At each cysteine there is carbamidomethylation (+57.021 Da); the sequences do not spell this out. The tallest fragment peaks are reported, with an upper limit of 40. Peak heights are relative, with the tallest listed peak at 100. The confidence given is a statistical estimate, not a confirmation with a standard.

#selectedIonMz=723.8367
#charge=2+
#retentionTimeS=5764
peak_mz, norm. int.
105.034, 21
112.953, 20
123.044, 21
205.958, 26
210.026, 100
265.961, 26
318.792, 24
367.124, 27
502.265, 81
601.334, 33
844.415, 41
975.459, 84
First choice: SPTWMNEVPETR
Conf.: 90%
Mods: none
Elemental formula: C62H95N17O21S
Matched intensity: 47%
Neutral mass: 1445.659 Da
Residues the ladder does not order: S1-W4, N6-E7, P9-R12
Interpreted peaks: 502.265: y(4), 601.334: y(5), 844.415: y(7), 975.459: y(8)

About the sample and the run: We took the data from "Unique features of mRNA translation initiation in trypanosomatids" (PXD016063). Species in the dataset: Leishmania tarentolae and Trypanosoma cruzi strain CL Brener. Cleavage enzyme: trypsin. Acquisition was done on Q Exactive.